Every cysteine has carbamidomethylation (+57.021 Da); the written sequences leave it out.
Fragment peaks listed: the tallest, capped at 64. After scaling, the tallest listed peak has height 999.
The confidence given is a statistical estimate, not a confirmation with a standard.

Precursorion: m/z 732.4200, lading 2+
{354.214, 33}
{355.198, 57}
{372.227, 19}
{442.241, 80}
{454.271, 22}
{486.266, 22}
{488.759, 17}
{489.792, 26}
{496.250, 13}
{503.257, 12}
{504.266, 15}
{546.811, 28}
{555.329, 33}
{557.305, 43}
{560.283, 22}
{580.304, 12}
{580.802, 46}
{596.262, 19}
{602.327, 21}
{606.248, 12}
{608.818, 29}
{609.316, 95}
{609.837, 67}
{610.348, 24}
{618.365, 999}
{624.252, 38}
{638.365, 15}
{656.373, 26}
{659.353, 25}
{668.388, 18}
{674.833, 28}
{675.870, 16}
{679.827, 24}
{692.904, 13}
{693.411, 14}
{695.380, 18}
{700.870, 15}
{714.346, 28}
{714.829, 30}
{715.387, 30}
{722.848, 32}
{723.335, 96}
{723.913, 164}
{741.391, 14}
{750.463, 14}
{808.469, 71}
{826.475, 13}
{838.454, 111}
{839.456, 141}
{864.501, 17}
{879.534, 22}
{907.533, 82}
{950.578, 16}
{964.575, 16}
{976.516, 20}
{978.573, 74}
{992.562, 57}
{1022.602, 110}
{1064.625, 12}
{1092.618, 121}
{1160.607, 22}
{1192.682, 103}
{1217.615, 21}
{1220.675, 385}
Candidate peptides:
#1 IDGRPVGIVANQPK [almost certain, 99%]
Precursor mass error: -0.1 ppm
Intensity explained: 67%
Cleavages seen: 9 of 13
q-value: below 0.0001
Protein: Carboxyl transferase domain protein (MXAN_3759, Q1D5Y2)
Protein positions: 312-325
Protein's organism: Myxococcus xanthus
Neutral mass: 1462.825 Da
Stretches of unproven order: I1-D2, G3-R4, P5-V6, P13-K14
Interpreted peaks: y12 2+ = 618.365, b12 = 1220.675, prec-NH3 2+ = 723.913, b11 = 1092.618, y10 = 1022.602, a12 = 1192.682, b9 = 907.533, b4 = 442.241, b10 = 978.573, b8 = 808.469, y3-NH3 = 355.198, y5 = 557.305, y3-H2O = 354.214, b11 2+ = 546.811, b10 2+ = 489.792, y6 = 656.373, b9 2+ = 454.271, y4 = 486.266, b12-NH3 2+ = 602.327, y3 = 372.227, b7 = 695.380, a10 = 950.578, b6 = 638.365, y8 = 826.475, a11 = 1064.625

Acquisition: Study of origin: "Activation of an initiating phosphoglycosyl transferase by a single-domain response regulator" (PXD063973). In terms of species, the sample is from Myxococcus xanthus DK 1622. The sample: strain: DK1622 background; material: cells. enzyme=trypsin. Measured on Orbitrap Exploris 480 (HCD).